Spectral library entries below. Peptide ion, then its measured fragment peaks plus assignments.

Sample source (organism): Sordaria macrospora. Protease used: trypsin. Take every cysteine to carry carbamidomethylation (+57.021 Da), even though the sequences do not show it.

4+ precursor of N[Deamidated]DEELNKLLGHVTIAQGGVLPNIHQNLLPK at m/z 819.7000
1173.6761/100 y10
244.1650/71 y2
1264.5994/32 b11
930.5173/29
1890.9570/25 b18
849.4901/24 y7
3276.7681/24
1446.7211/20 b13-H2O
1363.6786/19 b12
1236.6165/18 a11
1991.0377/16
817.4304/15
1465.7434/13
1127.5538/12 b10
489.1457/12 b4
712.4335/11 y6
1286.7548/11 y11
1648.8478/11 b15
606.3337/10
1335.6803/10 a12
2103.0791/10 b20
231.0609/10 b2
1610.9137/9 y15-NH3
226.1461/9
1559.7972/8 b14-H2O
1499.8666/8 y14
1071.5221/7
1070.5338/7 b9
360.1046/7 b3
1665.8854/7
602.2279/7 b5
889.4596/6
1873.9248/6 b18-NH3
913.4880/6
1628.9149/6
982.0197/6
1670.9155/5
825.4293/5
1043.5957/5
1456.8170/5
957.4718/5
357.2503/5 y3
1156.6356/5 y10-NH3
789.4277/5
732.8646/4 b13^2+
962.5711/4 y8
995.5011/4 b19^2+
1256.6821/4
584.3741/4 y5
932.5092/4
1499.8407/4
1044.5856/4
493.2527/4 internal NIHQ
1288.7456/4
958.0459/4
974.5094/4
704.3507/4
914.4789/4
790.4210/3
1076.5997/3
2806.4089/3 b26
1455.7822/3
1257.7039/3
917.9746/3
1457.7832/3
1385.7456/3
834.4397/3
498.3022/3
863.4341/3
438.2365/3
775.9147/3
325.1861/3 internal LPN
1577.8125/3 b14
609.3358/3
1087.5962/3
579.3218/3
889.9480/3
789.9070/3
325.1497/3
1367.7317/3
918.4639/3
986.5079/3 b19-H2O^2+
958.4447/3
619.3181/2
888.9553/2 b16^2+
940.4297/2 b8-NH3
259.0927/2 internal EE
490.2780/2
413.2130/2
805.4593/2
1143.6284/2
243.1094/2 internal QN
297.1541/2
508.2902/2
1669.9554/2
1343.6980/2
633.3126/2
845.3610/2
471.1308/2 b4-H2O
1077.6213/2
Certainty: almost certain

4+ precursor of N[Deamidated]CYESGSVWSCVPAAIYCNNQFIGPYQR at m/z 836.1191
620.3140/100 y5
733.3998/43 y6
240.1337/27 internal PAA
880.2979/22 b8-H2O
1559.7092/21 y12
898.3197/21 b8
563.2964/20 y4
880.4809/17 y7
881.4666/14
1911.8912/13 y16
353.2173/12 internal PAAI
325.2222/11
284.1960/11
1396.6510/11 y11
276.0632/10 b2
1032.4492/9
862.2971/9
248.0690/7 a2
1561.6987/7
1008.5117/7 y8
397.2806/6
781.2354/6 b7-H2O
516.2793/6 internal PAAIY
1122.5632/5 y9
1084.4011/5 b9
1009.5314/4
1672.7708/4 y13
325.1291/4
1237.6150/4
568.1676/4 b4
1066.3829/4 b9-H2O
1015.4326/3
301.7899/3
1179.5284/3
1180.5103/3
603.2921/3 y5-NH3
1543.6555/3
348.1179/3
232.1112/3
1292.5898/3
799.2601/2 b7
1314.4670/2
286.1528/2 y2-NH3
1398.6282/2
1236.5886/2 y10
2974.5962/2
957.4525/2
1222.4463/2
488.2844/2
992.5040/2
1220.5757/2
256.1323/2
948.4447/2
1047.4894/2
324.0997/2 internal CY
282.1495/2 y4^2+
980.3894/2
887.4186/1
498.2574/1
736.2657/1
871.4283/1
229.1163/1
452.2897/1
655.2026/1 b5
714.9086/1
809.3345/1
293.1141/1 internal YE
712.2285/1 b6
244.6430/1
243.1098/1 internal NQ
676.3022/1
430.2070/1 internal GSVW
303.1770/1 y2
233.1637/1
312.9385/1
Certainty: almost certain

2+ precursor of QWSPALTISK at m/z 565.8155
729.4496/100 y7
86.0967/95 imm(L/I)
816.4826/78 y8
556.8079/75 p-H2O^2+
365.2267/70 y7^2+
130.0650/60
234.1446/55 y2
270.1227/46
129.1021/41 y1-H2O
287.1497/40 a2
832.4661/39
448.2759/36 y4
173.1284/35 internal IS-CO
632.4011/31 y6
716.3819/29
84.0812/28 imm(K-NH3)
136.0754/28
147.1126/27 y1
297.1343/27 b2-H2O
561.3613/26 y5
269.1392/25
298.1185/25 b2-NH3
748.3752/22
885.4961/19
766.3864/18 b7-H2O
110.0712/18
228.1340/18
201.1232/17 internal IS
251.1495/16
384.1657/16 b3-H2O
347.2296/15 y3
130.0865/15 y1-NH3
337.1862/15
665.3420/15 b6-H2O
492.2896/14
930.5165/14
452.2511/13
101.0711/13 a1
159.0916/13 imm(W)
315.1445/12 b2
547.7980/11
966.5071/11 b9-H2O
383.2294/11 internal PALT
431.2582/11
84.0448/11 imm(Q-NH3)
200.1386/10
282.1800/10 internal PAL
454.2220/10
478.3014/10
120.0810/10
879.4614/10
402.1809/9 b3
552.2563/9 b5-H2O
408.7443/8 y8^2+
175.1190/8
737.3949/8
280.1075/8
861.4536/8
374.6913/8
187.1440/8
553.2385/7 b5-NH3
171.1127/7
369.2115/7 internal SPAL
932.4908/7
903.5046/7
311.1445/7
331.2075/7
170.0923/7
185.0915/7 internal SP
199.1080/6
256.1287/6 internal SPA
443.2512/6
850.4774/6
470.2602/6
302.1709/6 internal TIS
583.3422/6 internal PALTIS
299.1706/6
291.1654/6
263.1546/6
482.2013/6 b4-NH3
364.2330/6
416.7375/6
157.0970/5 internal SP-CO
284.1596/5 internal TIS-H2O
218.0962/5
681.3661/5
496.3108/5 internal PALTI
798.4670/5 y8-H2O
166.0608/5
242.1499/5
383.6971/5
141.1023/5
171.1491/4
519.2672/4
155.0812/4
616.3135/4
711.4294/4
788.4377/4
800.4718/4
683.3177/4
Certainty: almost certain

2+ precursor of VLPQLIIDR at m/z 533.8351
629.3996/100 y5
854.5121/83 y7
185.1647/63 a2
226.1185/62 internal PQ
427.7579/58 y7^2+
516.3147/35 y4
757.4557/34 y6
86.0969/28 imm(L/I)
175.1190/25 y1
339.2025/20 internal LPQ
403.2304/18 y3
213.1595/18 b2
419.2448/16 y7-NH3^2+
198.1239/14 internal PQ-CO
740.4316/14 y6-NH3
115.0867/12
452.2865/7 internal LPQL
370.2278/5 y6-H2O^2+
290.1460/5 y2
680.3966/3 internal PQLIID
424.2926/2
197.0364/2
484.2975/2 y8^2+
739.4425/2 y6-H2O
126.4824/1
837.4780/1 y7-NH3
273.1176/1 y2-NH3
110.0708/1
Certainty: almost certain